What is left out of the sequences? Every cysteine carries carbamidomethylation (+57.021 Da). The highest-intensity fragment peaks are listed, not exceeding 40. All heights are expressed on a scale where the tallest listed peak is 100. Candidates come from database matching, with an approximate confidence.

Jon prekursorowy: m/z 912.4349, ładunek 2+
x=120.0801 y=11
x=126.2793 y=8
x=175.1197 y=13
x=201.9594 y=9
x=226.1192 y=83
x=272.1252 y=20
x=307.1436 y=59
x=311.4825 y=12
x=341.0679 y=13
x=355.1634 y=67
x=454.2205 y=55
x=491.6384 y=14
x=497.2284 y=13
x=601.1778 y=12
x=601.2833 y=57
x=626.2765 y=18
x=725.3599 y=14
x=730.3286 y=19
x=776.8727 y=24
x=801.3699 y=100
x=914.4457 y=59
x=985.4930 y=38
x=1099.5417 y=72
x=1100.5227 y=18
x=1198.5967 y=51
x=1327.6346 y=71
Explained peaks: y2 307.1436 | y3 454.2205 | y4 601.2833 | y5 730.3286 | y6 801.3699 | y7 914.4457 | y8 985.4930 | y9 1099.5417 | y10 1198.5967 | y11 1327.6346 | y13^2 776.8727 | b3 272.1252 | b5 497.2284 | b6 626.2765 | b7 725.3599 | int. PQ 226.1192 | int. PQE 355.1634 | imm. F 120.0801
Ranking:
- VGDPQEVNAIAEFFCK	0.99
PTMs: only the fixed ones
Theoretical neutral mass: 1822.8560 Da
Precursor mass error: -0.4 ppm
Bonds covered: 11 of 15
Order not shown by the fragments: V1-D3, P4-Q5, C15-K16

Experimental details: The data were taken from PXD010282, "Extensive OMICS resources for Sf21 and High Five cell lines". The study's record names Spodoptera frugiperda and Trichoplusia ni. Sample details: strain: High Five; material: cells; extract: tryptic peptides, high pH reversed-phase prefractionated; method: MaxQuant Andromeda peak list, HCD FTMS. The digest was prepared with trypsin. Charge deconvolution was applied to those fragments whose charge was readable.